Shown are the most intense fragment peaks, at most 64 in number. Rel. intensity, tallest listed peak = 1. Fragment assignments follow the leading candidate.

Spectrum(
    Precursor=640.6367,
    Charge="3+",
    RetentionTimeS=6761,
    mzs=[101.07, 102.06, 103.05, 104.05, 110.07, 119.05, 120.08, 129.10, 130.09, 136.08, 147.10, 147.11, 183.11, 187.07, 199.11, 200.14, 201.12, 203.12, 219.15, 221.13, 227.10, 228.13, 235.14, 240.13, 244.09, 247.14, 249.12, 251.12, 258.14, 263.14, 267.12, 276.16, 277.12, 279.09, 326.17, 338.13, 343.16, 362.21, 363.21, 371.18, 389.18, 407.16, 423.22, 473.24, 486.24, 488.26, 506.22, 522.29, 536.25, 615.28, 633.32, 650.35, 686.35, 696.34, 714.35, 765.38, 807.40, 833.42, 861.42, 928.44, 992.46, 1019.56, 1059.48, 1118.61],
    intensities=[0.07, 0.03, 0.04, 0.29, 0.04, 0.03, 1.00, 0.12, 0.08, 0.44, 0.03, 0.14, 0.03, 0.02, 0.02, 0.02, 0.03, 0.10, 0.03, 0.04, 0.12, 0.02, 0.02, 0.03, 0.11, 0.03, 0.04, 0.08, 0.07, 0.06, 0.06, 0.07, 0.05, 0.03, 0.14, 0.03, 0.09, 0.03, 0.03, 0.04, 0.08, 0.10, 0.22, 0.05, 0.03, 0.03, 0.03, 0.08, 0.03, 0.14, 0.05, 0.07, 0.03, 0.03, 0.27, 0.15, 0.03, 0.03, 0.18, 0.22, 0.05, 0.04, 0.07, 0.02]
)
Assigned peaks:
101.07,immonium Q
102.06,immonium E
104.05,immonium M
120.08,immonium F
129.10,y1-H2O
130.09,y1-NH3
136.08,immonium Y
147.11,y1
199.11,int EP-CO
200.14,int QV-CO
219.15,int VF-CO
227.10,int EP
228.13,int QV
244.09,int DQ
247.14,int VF
249.12,int FE-CO
258.14,y2-H2O
276.16,y2
277.12,int FE
326.17,int PEV
343.16,int DQV
371.18,b3-H2O
389.18,b3
407.16,int YDQ
423.22,y3
486.24,b4
522.29,y4
615.28,b5
633.32,y5-NH3
650.35,y5
686.35,a6
696.34,b6-H2O
714.35,b6
765.38,y6
833.42,a7
861.42,b7
928.44,y7
992.46,b8
1059.48,y8
Proposed peptide: KMEPEVFMYDQVFEK (0.99)
PTMs: none; Chemical formula: C88H130N18O26S2; Calculated monoisotopic mass: 1918.8845 Da; Bond coverage: 12 of 14; Protein: Uncharacterized protein (CHLRE_10g424250v5, A8ICC1); Location: 151-165; Measured neutral mass: 1918.888 Da

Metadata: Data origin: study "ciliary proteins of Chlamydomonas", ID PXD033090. Species of origin: Chlamydomonas reinhardtii. Recorded for this sample: strain: 21gr (CC-1690, mt+); genotype: wild type; material: cilia. The peptides come from proteins digested with trypsin. These are HCD spectra acquired on Q Exactive HF.